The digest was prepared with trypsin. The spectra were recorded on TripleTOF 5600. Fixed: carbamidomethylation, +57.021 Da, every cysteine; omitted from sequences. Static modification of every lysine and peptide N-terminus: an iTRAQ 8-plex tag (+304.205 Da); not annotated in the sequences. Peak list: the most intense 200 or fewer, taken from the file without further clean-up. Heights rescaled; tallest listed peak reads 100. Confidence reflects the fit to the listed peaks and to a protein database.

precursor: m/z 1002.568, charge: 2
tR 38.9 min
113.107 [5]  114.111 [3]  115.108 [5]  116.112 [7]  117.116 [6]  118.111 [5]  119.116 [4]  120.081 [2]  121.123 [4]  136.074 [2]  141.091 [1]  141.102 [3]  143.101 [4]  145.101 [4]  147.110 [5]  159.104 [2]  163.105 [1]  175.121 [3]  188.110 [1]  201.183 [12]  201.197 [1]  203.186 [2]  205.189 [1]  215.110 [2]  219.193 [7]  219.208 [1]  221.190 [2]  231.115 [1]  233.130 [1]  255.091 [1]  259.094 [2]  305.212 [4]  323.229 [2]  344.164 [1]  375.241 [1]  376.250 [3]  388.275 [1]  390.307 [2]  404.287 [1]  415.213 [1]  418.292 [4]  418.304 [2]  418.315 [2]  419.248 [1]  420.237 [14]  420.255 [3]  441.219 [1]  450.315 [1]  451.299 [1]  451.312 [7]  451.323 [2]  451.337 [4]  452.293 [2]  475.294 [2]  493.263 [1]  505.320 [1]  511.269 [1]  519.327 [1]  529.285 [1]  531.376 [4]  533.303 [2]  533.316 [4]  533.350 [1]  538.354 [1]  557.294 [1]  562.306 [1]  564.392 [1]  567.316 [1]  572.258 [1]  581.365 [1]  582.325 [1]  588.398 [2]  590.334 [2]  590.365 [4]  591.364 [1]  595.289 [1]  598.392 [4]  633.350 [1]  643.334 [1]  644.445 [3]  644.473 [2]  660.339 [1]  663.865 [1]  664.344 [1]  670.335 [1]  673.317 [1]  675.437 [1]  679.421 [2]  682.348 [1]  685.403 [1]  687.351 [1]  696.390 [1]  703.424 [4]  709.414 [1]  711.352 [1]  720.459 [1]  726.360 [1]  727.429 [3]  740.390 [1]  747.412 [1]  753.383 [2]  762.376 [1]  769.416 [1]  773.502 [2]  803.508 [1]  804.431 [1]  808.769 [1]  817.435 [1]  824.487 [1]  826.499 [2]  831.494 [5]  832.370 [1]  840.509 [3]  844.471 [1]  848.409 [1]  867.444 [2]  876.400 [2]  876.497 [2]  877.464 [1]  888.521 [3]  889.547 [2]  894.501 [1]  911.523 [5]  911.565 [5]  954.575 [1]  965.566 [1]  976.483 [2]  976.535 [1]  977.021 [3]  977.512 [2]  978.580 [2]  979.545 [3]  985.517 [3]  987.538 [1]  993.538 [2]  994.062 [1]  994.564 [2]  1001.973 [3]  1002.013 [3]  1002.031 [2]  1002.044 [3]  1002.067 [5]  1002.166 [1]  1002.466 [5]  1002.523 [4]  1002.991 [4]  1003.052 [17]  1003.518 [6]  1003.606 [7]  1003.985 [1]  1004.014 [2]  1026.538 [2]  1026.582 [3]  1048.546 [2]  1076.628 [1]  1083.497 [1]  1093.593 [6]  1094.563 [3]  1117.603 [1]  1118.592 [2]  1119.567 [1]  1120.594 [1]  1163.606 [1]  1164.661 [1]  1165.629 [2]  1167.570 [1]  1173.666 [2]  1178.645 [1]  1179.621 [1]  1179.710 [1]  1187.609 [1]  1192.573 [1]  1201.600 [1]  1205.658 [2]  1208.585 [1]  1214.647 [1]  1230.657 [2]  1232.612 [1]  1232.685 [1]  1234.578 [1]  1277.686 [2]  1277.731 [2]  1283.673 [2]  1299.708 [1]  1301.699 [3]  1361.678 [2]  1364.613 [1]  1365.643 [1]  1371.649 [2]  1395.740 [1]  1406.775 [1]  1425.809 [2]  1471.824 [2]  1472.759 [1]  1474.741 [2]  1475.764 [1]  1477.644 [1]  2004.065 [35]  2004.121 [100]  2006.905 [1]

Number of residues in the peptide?
Residue count: 12.

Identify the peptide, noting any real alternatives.
* DIGLQFN[+0.9840]AIEFK (prob. 0.98)

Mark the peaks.
113.107 = reporter ion, 114.111 = reporter ion, 115.108 = reporter ion, 116.112 = reporter ion, 117.116 = reporter ion, 118.111 = reporter ion, 119.116 = reporter ion, 305.212 = intact tag, 420.237 = b1, 451.323 = y1, 505.320 = a2, 533.316 = b2, 581.365 = y2-NH3, 590.334 = b3, 598.392 = y2, 675.437 = a4, 703.424 = b4, 709.414 = y3-H2O, 727.429 = y3, 831.494 = b5, 840.509 = y4, 911.565 = y5, 994.062 = precursor-NH3^2, 994.564 = precursor-NH3^2 13C, 1026.582 = y6, 1093.593 = b7, 1173.666 = y7, 1277.686 = b9, 1283.673 = y8-H2O, 1301.699 = y8, 1406.775 = b10, 1471.824 = y10, 2004.121 = precursor

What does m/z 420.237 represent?
mz=420.237; ion=b1; description=the first residue (D), charge 1+

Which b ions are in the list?
b1, b2, b3, b4, b5, b7, b9 and b10.

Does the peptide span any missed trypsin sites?
None were missed.